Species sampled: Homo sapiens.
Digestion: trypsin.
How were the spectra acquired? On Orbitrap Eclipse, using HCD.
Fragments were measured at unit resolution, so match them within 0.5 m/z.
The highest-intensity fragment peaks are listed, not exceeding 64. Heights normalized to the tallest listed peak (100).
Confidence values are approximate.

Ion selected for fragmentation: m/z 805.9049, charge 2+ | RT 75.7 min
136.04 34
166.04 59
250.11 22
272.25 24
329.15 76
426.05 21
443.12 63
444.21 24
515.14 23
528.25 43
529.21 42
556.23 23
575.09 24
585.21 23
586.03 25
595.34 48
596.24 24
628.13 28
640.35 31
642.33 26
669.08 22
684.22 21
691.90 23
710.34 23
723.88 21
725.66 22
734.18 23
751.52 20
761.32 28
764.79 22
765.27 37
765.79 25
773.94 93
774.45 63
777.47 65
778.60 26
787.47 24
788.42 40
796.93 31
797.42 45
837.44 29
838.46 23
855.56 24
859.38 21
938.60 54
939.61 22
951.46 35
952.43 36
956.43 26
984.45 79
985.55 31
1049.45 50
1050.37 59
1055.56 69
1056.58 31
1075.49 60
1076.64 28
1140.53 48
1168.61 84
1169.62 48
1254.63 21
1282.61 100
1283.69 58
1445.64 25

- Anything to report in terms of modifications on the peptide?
  Yes, record oxidation on M13.

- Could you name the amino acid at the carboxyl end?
  The residue is methionine (M).

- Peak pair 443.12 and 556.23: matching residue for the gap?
  A difference of 113.11 is observed; it matches leucine or isoleucine (L/I), residue mass 113.08.

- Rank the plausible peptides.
  - FPNRLNLEAINYM[Oxidation] (0.99)

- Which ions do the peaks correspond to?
  166.04 (y1 +M[Oxidation]), 329.15 (y2 +Y), 443.12 (y3 +N), 556.23 (y4 +I), 515.14 (b4), 855.56 (b7 +LNL), 984.45 (b8 +E), 1055.56 (b9 +A), 528.25 (b9(2+)), 1168.61 (b10 +I), 1282.61 (b11 +N), 426.05 (y3-NH3), 837.44 (b7-H2O), 1254.63 (a11), 1445.64 (b12 or y12-H2O), 796.93 (precursor-H2O(2+)), 136.04 (imm Y), 444.21 (y3 isotope), 985.55 (b8 isotope), 1056.58 (b9 isotope), 1169.62 (b10 isotope), 1283.69 (b11 isotope)

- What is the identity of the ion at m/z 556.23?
  The peak at m/z 556.23 is the ion y4, which here means the last 4 residues (INYM), charge 1+.

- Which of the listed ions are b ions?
  b4, b7, b8, b9, b10 and b11.

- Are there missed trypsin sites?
  1: after R4.

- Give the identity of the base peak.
  The ion at m/z 1282.61 is b11, corresponding to the first 11 residues (FPNRLNLEAIN), charge 1+.